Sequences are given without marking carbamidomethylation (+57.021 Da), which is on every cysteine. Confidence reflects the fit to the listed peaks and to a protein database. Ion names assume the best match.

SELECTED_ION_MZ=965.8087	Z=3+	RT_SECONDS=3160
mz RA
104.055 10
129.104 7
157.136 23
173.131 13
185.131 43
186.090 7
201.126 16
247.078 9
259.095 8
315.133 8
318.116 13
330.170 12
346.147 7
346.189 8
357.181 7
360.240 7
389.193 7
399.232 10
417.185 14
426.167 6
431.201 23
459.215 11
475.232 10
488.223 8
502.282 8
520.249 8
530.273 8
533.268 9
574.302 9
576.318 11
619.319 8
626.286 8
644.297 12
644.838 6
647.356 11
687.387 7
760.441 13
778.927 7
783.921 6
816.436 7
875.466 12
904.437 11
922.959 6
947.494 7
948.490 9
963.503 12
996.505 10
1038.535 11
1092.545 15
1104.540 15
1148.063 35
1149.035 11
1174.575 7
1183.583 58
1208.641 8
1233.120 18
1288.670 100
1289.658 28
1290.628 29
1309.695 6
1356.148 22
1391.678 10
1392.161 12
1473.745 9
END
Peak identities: 360.24 y3 +GRK | 576.32 y5 +SE | 647.36 y6 +A | 760.44 y7 +L | 875.47 y8 +D | 1038.54 y9 +Y | 1208.64 y11 +GL | 1309.70 y12 +T | 783.92 y14^2 +KE | 922.96 y16^2 +YD | 996.51 y17^2 +F | 1104.54 y19^2 +SE | 1148.06 y20^2 +S | 1183.58 y21^2 +A | 1233.12 y22^2 +V | 1290.63 y23^2 +D | 1356.15 y24^2 +M | 904.44 y24^3 | 1391.68 y25^2 +A | 185.13 b2 +IA | 431.20 b4 +MD | 530.27 b5 +V | 129.10 y1-18 | 1174.58 y21-18^2 | 157.14 a2 | 247.08 internal MD | 318.12 internal AMD | 346.15 internal MDV | 417.19 internal AMDV | 104.06 imm. M
Peptide: IAMDVASSEFYDKETGLYDLASEGRK
Est. probability: 0.99
Mods: none; Elemental formula: C126H195N31O45S; Calculated mass: 2894.3644 Da; Precursor error: +13.8 ppm; Bonds covered: 18 of 25; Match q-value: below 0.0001; From protein: Enolase (eno, A0A2R7ZY60); Position in protein: 239-264; Species: Carnobacterium divergens; Observed mass: 2894.404 Da; Residues whose order the peaks leave open: S8-E9, Y11-D12, K13-E14, G16-L17, S22-E23, G24-K26
Likely co-fragmented peptide: TLDEGQPVEFEIVEGNR (2+, m/z 966.48): 330.17 b3 | 346.19 y3 | 459.22 b4 | 475.23 y4 | 574.30 y5 | 644.30 b6 | 687.39 y6 | 816.44 y7 | 963.50 y8 | 1092.55 y9 | 1288.67 y11 | 1473.75 y13

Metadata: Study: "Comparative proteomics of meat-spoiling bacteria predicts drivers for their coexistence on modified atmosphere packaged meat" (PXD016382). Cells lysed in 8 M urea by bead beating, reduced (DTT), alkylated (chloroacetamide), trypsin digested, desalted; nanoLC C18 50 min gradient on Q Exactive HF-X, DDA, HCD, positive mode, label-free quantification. Recorded for this sample: material: bacterial cells; medium: meat simulation medium; time: exponential growth phase. Cleaved with trypsin. How were the spectra acquired? On Q Exactive HF-X, using HCD.